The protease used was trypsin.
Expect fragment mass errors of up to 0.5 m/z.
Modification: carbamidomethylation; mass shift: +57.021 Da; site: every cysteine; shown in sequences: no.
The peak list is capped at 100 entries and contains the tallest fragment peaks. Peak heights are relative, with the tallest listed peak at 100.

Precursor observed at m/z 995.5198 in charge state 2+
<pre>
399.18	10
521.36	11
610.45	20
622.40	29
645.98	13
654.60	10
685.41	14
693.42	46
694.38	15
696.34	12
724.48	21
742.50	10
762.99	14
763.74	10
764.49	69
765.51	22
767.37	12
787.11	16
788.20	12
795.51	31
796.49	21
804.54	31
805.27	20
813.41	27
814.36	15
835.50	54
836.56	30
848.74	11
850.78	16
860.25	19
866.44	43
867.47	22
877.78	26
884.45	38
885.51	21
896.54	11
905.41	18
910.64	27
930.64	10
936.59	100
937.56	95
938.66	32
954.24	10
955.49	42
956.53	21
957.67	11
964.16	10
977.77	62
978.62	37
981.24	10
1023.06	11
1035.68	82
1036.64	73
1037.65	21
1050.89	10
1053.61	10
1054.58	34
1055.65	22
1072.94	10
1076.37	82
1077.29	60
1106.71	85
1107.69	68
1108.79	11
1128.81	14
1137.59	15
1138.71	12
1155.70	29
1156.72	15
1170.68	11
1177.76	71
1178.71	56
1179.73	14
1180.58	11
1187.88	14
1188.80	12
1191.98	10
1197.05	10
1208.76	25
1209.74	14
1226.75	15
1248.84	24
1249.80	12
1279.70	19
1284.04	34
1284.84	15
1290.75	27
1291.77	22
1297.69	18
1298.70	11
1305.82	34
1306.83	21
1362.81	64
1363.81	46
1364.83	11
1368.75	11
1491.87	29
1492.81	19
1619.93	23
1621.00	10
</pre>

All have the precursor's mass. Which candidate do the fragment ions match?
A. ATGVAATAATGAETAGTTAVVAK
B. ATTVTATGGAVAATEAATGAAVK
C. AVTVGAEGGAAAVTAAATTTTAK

C, i.e. AVTVGAEGGAAAVTAAATTTTAK.

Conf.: 99%
Annotation: [(521.36, "y5"), (622.40, "y6"), (693.42, "y7"), (764.49, "y8"), (835.50, "y9"), (936.59, "y10"), (1035.68, "y11"), (1106.71, "y12"), (1177.76, "y13"), (1248.84, "y14"), (1305.82, "y15"), (1362.81, "y16"), (1491.87, "y17"), (1619.93, "y19"), (860.25, "y20^2"), (910.64, "y21^2"), (685.41, "b8"), (742.50, "b9"), (813.41, "b10"), (884.45, "b11"), (955.49, "b12"), (1054.58, "b13"), (1155.70, "b14"), (1226.75, "b15"), (1297.69, "b16"), (1368.75, "b17"), (610.45, "b7-H2O"), (724.48, "b9-H2O"), (795.51, "b10-H2O"), (1137.59, "b14-H2O"), (1208.76, "b15-H2O"), (1279.70, "b16-H2O"), (694.38, "y7 M+1"), (765.51, "y8 M+1"), (814.36, "b10 M+1"), (836.56, "y9 M+1"), (885.51, "b11 M+1"), (956.53, "b12 M+1"), (1055.65, "b13 M+1"), (1107.69, "y12 M+1"), (1138.71, "b14-H2O M+1"), (1156.72, "b14 M+1"), (1178.71, "y13 M+1"), (1209.74, "b15-H2O M+1"), (1249.80, "y14 M+1"), (1298.70, "b16 M+1"), (1306.83, "y15 M+1"), (1363.81, "y16 M+1"), (1492.81, "y17 M+1"), (1621.00, "y19 M+1")]